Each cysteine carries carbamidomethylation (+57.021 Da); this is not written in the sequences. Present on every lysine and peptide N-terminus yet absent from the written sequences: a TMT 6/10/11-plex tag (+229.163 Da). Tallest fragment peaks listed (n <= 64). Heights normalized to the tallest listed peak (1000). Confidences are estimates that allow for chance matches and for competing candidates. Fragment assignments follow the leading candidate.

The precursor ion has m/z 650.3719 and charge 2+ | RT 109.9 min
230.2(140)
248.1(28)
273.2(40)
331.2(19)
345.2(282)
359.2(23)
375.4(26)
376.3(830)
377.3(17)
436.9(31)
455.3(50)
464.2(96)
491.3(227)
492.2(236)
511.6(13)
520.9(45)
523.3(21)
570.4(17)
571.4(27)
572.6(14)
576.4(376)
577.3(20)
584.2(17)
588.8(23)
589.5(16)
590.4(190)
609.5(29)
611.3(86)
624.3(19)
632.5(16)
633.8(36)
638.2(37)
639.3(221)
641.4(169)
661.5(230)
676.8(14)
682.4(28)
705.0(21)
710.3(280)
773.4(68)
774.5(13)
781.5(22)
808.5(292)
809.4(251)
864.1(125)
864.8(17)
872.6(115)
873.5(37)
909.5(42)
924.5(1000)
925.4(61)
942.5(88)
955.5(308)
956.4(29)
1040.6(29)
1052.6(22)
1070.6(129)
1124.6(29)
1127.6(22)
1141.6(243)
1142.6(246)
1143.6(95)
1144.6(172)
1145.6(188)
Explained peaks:
  376.3 y1 +K
  491.3 y2 +D
  590.4 y3 +V
  661.5 y4 +A
  808.5 y5 +F
  955.5 y6 +F
  345.2 b1 +D
  492.2 b2 +F
  639.3 b3 +F
  710.3 b4 +A
  924.5 b6 +VD
  359.2 y1-NH3
  464.2 a2
  611.3 a3
  682.4 a4
  781.5 a5
  641.4 prec-H2O(2+)
  377.3 y1 iso1
  925.4 b6 iso1
  956.4 y6 iso1
What it could be:
* DFFAVDK (prob. 0.99)
PTMs: only the fixed ones
Chemical formula: C56[13C]8H96N10[15N]2O16
Calculated monoisotopic mass: 1298.7276 Da
Error: +1.2 ppm
Share of listed intensity explained: 60%
Protein: Condensin-2 complex subunit D3 (NCAPD3, P42695)
Residues: 1240-1246

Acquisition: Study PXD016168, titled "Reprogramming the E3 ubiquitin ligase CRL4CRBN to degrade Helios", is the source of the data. Derived from Homo sapiens. Sample conditions: run type: fraction series; strain: Jurkat; material: cells; health: T-cell acute lymphoblastic leukemia cell line; time: 4 hours; tmt channels: vehicle (DMSO) x3, ALV1 1 µM, ALV2 1 µM; fraction: 1. The peptides result from digestion with trypsin. Fragmentation by CID; spectra measured on Orbitrap Fusion Lumos. The fragment scans are low resolution (about ±0.5 m/z).